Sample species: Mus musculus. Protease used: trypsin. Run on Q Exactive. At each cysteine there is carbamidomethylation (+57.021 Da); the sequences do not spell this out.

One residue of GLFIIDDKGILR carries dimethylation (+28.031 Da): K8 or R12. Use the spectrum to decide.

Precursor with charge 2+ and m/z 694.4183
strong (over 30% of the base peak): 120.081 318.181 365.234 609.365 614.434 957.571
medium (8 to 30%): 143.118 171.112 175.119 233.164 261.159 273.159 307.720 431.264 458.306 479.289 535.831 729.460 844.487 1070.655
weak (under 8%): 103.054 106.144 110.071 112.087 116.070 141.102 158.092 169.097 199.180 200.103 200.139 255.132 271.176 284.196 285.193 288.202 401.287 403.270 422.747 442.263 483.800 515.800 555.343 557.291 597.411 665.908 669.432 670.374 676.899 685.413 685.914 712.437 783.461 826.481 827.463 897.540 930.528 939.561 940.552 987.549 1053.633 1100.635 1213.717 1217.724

The modification is assigned to K8: GLFIIDDK(me2)GILR. On the basis of y1 at 175.119, y2 at 288.202 and y4 at 458.306, the site that fits is K8, not R12.

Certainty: 90%
Fragment assignments: R-NH3 immonium = 112.087, F immonium = 120.081, a2 = 143.118, y1-NH3 = 158.092, b2 = 171.112, y1 = 175.119, LF-CO internal = 233.164, LF internal = 261.159, y2-NH3 = 271.176, GIL internal = 284.196, y2 = 288.202, b3 = 318.181, y6++ = 365.234, y3 = 401.287, a4 = 403.270, y7++ = 422.747, b4 = 431.264, DK(me2)GI internal = 442.263, y4 = 458.306, y8++ = 479.289, y9++ = 535.831, y5-NH3 = 597.411, y10++ = 609.365, y5 = 614.434, y11++ = 665.908, precursor-H2O++ = 685.413, precursor-H2O++ M+1 = 685.914, y6-NH3 = 712.437, y6 = 729.460, y7-H2O = 826.481, y7-NH3 = 827.463, y7 = 844.487, b8 = 930.528, y8-H2O = 939.561, y8-NH3 = 940.552, y8 = 957.571, b9 = 987.549, y9-NH3 = 1053.633, y9 = 1070.655, b10 = 1100.635, b11 = 1213.717, y10 = 1217.724